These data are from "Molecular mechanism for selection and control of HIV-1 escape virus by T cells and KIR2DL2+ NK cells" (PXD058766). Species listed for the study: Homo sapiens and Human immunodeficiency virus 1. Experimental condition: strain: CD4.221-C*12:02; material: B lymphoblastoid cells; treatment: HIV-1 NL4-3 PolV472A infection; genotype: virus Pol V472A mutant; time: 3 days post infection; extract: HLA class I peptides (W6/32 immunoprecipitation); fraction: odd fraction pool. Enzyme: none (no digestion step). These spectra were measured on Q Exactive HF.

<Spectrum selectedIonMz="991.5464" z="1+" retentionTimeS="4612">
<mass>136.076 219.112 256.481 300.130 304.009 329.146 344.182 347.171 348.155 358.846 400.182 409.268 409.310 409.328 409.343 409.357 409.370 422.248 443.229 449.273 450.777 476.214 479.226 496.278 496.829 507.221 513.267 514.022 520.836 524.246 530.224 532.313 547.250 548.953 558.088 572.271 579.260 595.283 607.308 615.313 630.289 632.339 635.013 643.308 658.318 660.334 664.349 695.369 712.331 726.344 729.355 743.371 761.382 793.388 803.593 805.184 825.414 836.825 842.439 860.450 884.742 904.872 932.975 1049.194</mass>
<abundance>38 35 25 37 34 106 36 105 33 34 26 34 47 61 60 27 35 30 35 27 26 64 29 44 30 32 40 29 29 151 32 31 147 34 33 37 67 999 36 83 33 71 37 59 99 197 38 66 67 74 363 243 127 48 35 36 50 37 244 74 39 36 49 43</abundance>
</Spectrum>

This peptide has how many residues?
Length: 9 residues.

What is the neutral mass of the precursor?
990.539 Da, found by subtracting 1.00728 from the m/z and multiplying the difference by 1.

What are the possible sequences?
{"FAQEALTVL": "99%"}

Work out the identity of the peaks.
b2 219.112
b3 347.171
b4 476.214
b5 547.250
b6 660.334
b7 761.382
b8 860.450
b5-NH3 530.224
b6-NH3 643.308
b7-H2O 743.371
b8-H2O 842.439
a6 632.339
AQE internal 329.146
AQEA internal 400.182

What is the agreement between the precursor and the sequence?
A theoretical m/z of 991.5459 puts the error at +0.5 ppm.

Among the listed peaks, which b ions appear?
b2, b3, b4, b5, b6, b7 and b8.